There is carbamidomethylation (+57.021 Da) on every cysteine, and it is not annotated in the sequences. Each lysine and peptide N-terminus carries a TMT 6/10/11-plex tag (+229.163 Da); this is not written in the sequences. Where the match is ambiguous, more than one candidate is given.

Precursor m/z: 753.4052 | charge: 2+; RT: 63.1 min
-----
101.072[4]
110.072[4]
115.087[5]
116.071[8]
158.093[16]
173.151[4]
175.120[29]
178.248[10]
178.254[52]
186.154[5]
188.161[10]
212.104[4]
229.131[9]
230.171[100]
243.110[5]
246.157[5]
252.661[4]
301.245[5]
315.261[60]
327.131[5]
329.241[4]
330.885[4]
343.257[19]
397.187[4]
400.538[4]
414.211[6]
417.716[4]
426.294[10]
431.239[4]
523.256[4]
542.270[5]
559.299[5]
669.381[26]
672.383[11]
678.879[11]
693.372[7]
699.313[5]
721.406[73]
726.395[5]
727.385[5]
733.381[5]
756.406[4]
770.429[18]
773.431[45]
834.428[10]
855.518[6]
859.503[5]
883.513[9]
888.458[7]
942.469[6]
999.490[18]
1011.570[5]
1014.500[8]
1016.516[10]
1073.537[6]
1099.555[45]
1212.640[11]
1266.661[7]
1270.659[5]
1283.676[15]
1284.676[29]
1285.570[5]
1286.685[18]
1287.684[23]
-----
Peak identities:
101.072  immonium Q
158.093  y1-NH3
175.120  y1
229.131  y2-NH3
230.171  intact tag
246.157  y2
315.261  a1
343.257  b1
414.211  y4-NH3
426.294  b2-CH4SO
431.239  y4
542.270  y5-NH3
559.299  y5
669.381  b4-CH4SO
672.383  y6
721.406  prec-CH4SO^2
733.381  b4
756.406  y7-NH3
770.429  b5-CH4SO
773.431  y7
834.428  b5
883.513  b6-CH4SO
888.458  y8
999.490  y9-NH3
1011.570  b7-CH4SO
1016.516  y9
1099.555  y10-CH4SO
Possible peptides:
- IM(+15.99)QDTIQNAAR - about even, 50%
- IM(+15.99)QDTLQNAAR - about even, 50%
Measured neutral mass: 1504.796 Da

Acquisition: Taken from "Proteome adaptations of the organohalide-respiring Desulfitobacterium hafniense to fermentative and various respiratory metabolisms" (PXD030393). The sample material stems from Desulfitobacterium hafniense DCB-2. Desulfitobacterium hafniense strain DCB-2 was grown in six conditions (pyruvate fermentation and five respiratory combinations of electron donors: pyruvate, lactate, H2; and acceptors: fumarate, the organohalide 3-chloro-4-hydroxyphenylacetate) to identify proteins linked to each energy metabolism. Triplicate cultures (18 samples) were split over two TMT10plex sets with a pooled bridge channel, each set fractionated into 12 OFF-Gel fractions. The sample: strain: DCB-2; material: cells; extract: OFF-Gel peptide fraction; fraction: 07. The enzyme used for digestion was trypsin. Instrument and fragmentation method: Orbitrap Fusion Lumos, HCD.